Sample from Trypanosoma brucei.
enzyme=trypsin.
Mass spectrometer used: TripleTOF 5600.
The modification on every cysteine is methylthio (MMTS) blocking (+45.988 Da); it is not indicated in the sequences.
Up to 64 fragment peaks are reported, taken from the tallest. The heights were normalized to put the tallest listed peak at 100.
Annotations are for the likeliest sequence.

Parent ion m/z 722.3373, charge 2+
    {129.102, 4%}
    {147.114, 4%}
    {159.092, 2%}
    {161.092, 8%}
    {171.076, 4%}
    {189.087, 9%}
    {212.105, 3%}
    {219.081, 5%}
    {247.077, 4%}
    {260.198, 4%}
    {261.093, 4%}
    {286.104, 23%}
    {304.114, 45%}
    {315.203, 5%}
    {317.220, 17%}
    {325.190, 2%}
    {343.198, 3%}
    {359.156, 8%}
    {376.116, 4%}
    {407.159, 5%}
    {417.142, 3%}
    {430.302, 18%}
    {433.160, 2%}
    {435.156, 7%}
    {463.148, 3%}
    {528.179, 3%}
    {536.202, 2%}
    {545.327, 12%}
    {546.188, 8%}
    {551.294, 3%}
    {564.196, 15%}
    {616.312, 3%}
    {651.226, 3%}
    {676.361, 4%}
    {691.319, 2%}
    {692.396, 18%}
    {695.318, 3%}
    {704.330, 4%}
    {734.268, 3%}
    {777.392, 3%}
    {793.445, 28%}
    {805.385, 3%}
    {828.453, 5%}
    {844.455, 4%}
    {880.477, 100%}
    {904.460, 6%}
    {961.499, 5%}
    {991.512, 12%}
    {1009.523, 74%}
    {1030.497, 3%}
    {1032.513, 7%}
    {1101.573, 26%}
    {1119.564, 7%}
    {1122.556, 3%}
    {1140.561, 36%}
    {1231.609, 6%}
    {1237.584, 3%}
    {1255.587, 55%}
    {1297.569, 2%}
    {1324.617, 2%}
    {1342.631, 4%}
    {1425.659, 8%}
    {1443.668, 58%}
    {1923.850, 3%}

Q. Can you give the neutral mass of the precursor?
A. From (m/z − 1.00728) × 2 we get 1442.660 Da.

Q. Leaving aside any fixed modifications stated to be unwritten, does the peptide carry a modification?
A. No reportable modification.

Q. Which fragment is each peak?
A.
- 147.11: y1 +K
- 260.20: y2 +L
- 317.22: y3 +G
- 430.30: y4 +L
- 545.33: y5 +D
- 692.40: y6 +F
- 793.45: y7 +T
- 880.48: y8 +S
- 1009.52: y9 +E
- 1140.56: y10 +M
- 1255.59: y11 +D
- 1342.63: y12 +S
- 189.09: b2 +TS
- 304.11: b3 +D
- 435.16: b4 +M
- 564.20: b5 +E
- 651.23: b6 +S
- 1297.57: b12
- 129.10: y1-H2O
- 991.51: y9-H2O
- 1122.56: y10-H2O
- 1237.58: y11-H2O
- 1324.62: y12-H2O
- 171.08: b2-H2O
- 286.10: b3-H2O
- 417.14: b4-H2O
- 546.19: b5-H2O
- 734.27: b7-H2O
- 161.09: a2
- 407.16: a4
- 536.20: a5
- 1443.67: precursor
- 219.08: DM-CO internal
- 247.08: DM internal
- 261.09: ME internal
- 376.12: DME internal
- 463.15: SDME internal

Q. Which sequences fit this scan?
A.
- TSDMESTFDLGLK (firm, 99%)

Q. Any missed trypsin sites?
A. Zero missed sites.

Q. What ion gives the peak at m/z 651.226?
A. You are looking at b6 at m/z 651.226, which corresponds to the first 6 residues (TSDMES), charge 1+.

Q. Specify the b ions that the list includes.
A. b2, b3, b4, b5, b6 and b12.

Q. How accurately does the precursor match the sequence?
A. The error is +0.1 ppm, given a calculated m/z of 722.3372.